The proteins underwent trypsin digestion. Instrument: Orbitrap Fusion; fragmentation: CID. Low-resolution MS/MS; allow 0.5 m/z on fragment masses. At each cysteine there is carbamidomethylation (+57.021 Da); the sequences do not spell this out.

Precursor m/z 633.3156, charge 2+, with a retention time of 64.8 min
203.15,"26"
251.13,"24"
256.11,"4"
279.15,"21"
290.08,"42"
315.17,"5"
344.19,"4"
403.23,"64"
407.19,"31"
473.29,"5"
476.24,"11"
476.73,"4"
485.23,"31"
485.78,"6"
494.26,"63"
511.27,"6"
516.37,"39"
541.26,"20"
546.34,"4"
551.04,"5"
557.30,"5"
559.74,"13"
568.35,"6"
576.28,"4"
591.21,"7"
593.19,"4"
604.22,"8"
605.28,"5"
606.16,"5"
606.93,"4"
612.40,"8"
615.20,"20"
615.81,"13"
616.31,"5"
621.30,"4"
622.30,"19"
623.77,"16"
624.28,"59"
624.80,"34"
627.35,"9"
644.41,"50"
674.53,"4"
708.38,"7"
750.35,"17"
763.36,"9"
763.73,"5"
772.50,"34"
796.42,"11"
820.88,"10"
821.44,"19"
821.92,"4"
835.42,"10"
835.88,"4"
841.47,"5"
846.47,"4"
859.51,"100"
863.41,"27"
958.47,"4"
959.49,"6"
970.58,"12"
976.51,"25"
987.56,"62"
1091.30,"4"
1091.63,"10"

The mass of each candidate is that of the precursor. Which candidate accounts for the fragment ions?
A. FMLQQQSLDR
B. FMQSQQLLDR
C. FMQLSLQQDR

FMQSQQLLDR, candidate B. b and y ions matched in the spectrum: 9 for A, 16 for B and 11 for C.

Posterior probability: 99%
What each peak is:
a2	251.13
b2	279.15
y2	290.08
y3	403.23
b3	407.19
b4-H2O	476.24
b4	494.26
y4	516.37
y9++	559.74
b5-H2O	604.22
b5	622.30
precursor-H2O++	624.28
y5-NH3	627.35
y5	644.41
b6	750.35
y6	772.50
a7	835.42
y7-H2O	841.47
b7-NH3	846.47
y7	859.51
b7	863.41
b8-H2O	958.47
b8-NH3	959.49
y8-NH3	970.58
b8	976.51
y8	987.56
b9	1091.63